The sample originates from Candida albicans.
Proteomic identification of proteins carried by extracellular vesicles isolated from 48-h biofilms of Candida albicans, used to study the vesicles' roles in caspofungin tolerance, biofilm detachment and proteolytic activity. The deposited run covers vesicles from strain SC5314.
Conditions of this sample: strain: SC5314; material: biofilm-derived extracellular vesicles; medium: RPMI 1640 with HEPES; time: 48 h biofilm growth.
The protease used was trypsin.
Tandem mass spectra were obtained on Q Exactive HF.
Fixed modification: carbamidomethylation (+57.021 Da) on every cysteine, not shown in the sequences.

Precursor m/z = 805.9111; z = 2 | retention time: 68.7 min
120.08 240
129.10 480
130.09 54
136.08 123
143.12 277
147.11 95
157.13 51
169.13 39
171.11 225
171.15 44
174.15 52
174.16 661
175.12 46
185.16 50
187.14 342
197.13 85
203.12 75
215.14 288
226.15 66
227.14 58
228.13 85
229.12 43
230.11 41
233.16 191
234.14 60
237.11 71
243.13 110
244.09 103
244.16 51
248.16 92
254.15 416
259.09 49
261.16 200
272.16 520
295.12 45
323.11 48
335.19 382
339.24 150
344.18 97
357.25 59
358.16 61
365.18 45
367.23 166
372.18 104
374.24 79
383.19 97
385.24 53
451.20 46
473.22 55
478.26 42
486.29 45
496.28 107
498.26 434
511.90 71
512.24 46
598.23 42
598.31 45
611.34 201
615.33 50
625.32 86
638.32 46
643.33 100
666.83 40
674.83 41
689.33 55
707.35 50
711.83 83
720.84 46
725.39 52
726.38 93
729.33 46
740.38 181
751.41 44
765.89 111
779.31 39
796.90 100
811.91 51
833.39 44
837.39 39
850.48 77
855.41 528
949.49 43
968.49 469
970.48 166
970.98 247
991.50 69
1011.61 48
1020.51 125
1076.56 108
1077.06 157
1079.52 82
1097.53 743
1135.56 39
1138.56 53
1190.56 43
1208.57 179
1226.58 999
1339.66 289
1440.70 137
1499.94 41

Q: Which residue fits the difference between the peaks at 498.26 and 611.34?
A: The spacing of 113.08 matches leucine or isoleucine (L/I), whose residue mass is 113.08.

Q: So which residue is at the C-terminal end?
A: K, lysine.

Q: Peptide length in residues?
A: The peptide has 14 residues.

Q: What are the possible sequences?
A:
1) GLTLEEIDELYSTK [0.99]

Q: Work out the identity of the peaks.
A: y10 1226.58; y9 1097.53; y7 855.41; b3 272.16; y1-H2O 129.10; y8 968.49; y4 498.26; b3-H2O 254.15; y3 335.19; internal LT-CO 187.14; y11 1339.66; internal LT 215.14; a2 143.12; b2 171.11; y5 611.34; y6 740.38; y10-H2O 1208.57; b4-H2O 367.23; y12 1440.70; immonium Y 136.08; internal LE 243.13; b5-H2O 496.28; internal LEE 372.18; b6 643.33; precursor-H2O++ 796.90; internal TLE 344.18; y1 147.11; y2 248.16; b6-H2O 625.32; internal LT-H2O 197.13; y9-H2O 1079.52; internal EID 358.16; a4 357.25; internal TLEE 473.22; y1-NH3 130.09; b4 385.24; a3 244.16; a6 615.33; internal EE 259.09; internal ID 229.12; y7-H2O 837.39

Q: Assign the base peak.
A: Peak at m/z 1226.58, assigned y10: the last 10 residues (EEIDELYSTK), charge 1+.